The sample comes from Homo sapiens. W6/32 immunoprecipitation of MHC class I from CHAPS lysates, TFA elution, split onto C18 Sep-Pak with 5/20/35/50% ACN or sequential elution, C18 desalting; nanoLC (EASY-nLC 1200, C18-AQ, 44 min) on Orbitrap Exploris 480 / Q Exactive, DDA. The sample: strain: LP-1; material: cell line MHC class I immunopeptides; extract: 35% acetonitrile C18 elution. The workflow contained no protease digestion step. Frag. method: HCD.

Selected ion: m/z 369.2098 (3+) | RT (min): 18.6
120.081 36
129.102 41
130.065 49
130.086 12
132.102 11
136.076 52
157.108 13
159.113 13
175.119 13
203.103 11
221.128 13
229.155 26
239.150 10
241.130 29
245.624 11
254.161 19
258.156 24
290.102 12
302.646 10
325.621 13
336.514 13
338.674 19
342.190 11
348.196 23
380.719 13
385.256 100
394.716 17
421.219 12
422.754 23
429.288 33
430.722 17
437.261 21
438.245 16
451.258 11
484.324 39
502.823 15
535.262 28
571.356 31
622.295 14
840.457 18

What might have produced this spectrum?
TRYNSVRPL [99%]

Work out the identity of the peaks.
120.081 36 unknown
129.102 41 unknown
130.065 49 unknown
130.086 12 unknown
132.102 11 y1
136.076 52 Imm-Y
157.108 13 unknown
159.113 13 unknown
175.119 13 unknown
203.103 11 unknown
221.128 13 unknown
229.155 26 y2
239.150 10 unknown
241.130 29 b2-17
245.624 11 unknown
254.161 19 int RP
258.156 24 b2
290.102 12 unknown
302.646 10 b5-18^2+
325.621 13 unknown
336.514 13 unknown
338.674 19 unknown
342.190 11 unknown
348.196 23 unknown
380.719 13 unknown
385.256 100 y3
394.716 17 unknown
421.219 12 b3
422.754 23 unknown
429.288 33 unknown
430.722 17 b7-17^2+
437.261 21 unknown
438.245 16 unknown
451.258 11 unknown
484.324 39 y4
502.823 15 unknown
535.262 28 b4
571.356 31 y5
622.295 14 b5
840.457 18 unknown

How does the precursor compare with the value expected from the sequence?
Calc. m/z 369.2086, error +3.2 ppm.